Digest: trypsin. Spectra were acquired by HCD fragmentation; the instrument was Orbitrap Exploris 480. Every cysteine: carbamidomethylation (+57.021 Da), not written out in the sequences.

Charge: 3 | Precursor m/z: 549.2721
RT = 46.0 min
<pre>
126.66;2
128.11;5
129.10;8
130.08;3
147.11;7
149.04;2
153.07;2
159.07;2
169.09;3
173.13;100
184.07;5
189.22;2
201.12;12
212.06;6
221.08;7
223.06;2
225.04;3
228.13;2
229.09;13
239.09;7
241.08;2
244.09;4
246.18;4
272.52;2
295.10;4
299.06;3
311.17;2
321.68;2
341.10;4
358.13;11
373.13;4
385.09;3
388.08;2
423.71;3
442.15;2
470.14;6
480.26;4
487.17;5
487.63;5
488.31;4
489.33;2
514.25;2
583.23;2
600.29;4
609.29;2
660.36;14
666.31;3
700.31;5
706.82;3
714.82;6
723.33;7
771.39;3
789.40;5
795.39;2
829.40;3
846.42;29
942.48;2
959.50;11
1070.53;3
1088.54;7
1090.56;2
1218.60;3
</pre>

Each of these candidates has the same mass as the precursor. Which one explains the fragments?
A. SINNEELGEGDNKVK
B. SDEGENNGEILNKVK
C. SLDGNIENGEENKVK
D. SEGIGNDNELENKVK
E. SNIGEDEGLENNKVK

A, that is, SINNEELGEGDNKVK.

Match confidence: secure
Peaks accounted for: 129.10: y(1)-H2O | 130.08: y(1)-NH3 | 147.11: y(1) | 173.13: a(2) | 201.12: b(2) | 228.13: int IN | 229.09: int NN | 244.09: int NE | 246.18: y(2) | 321.68: y(6)-H2O(2+) | 358.13: int NNE | 373.13: int NEE | 423.71: y(8)(2+) | 480.26: y(9)(2+) | 487.17: int NNEE | 488.31: y(4) | 600.29: y(11)-H2O(2+) | 609.29: y(11)(2+) | 660.36: y(6) | 666.31: y(12)(2+) | 714.82: y(13)-NH3(2+) | 723.33: y(13)(2+) | 771.39: y(7)-H2O | 789.40: y(7) | 829.40: y(8)-NH3 | 846.42: y(8) | 942.48: y(9)-NH3 | 959.50: y(9) | 1070.53: y(10)-H2O | 1088.54: y(10)